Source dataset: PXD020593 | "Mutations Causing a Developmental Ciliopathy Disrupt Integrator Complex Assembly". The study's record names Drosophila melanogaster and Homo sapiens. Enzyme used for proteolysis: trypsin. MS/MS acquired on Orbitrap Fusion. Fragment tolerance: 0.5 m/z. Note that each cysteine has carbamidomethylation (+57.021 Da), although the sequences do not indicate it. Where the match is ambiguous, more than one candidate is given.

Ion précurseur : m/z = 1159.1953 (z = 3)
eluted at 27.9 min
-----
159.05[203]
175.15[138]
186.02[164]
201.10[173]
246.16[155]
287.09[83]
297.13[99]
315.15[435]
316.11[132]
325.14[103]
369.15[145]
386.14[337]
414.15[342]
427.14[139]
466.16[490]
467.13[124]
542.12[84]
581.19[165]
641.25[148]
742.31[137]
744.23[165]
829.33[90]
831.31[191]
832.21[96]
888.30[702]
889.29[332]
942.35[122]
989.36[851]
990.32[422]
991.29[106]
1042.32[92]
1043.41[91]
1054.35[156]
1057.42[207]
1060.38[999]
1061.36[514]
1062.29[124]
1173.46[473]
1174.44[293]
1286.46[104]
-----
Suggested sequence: GGAEVPSNKDVTSLDWNCDGSLLATGSYDGYAR, 0.99
Molecular formula: C147H223N41O55S
Theoretical neutral mass: 3474.5634 Da
Precursor error: +0.2 ppm
Intensity explained: 83%
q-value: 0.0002
Protein match: F-box-like/WD repeat-containing protein ebi (ebi, Q95RJ9)
Position in protein: 403-435
Organism: Drosophila melanogaster
Fragment ions: [(159.05, "imm. W"), (175.15, "y1"), (186.02, "b3"), (246.16, "y2"), (287.09, "a4"), (297.13, "b4-H2O"), (315.15, "b4"), (386.14, "a5"), (414.15, "b5"), (466.16, "y4"), (467.13, "y4 13C"), (581.19, "y5"), (744.23, "y6"), (829.33, "b16++"), (831.31, "y7"), (832.21, "y7 13C"), (888.30, "y8"), (889.29, "y8 13C"), (989.36, "y9"), (990.32, "y9 13C"), (1042.32, "y10-H2O"), (1054.35, "b11"), (1060.38, "y10"), (1061.36, "y10 13C"), (1173.46, "y11"), (1174.44, "y11 13C"), (1286.46, "y12")]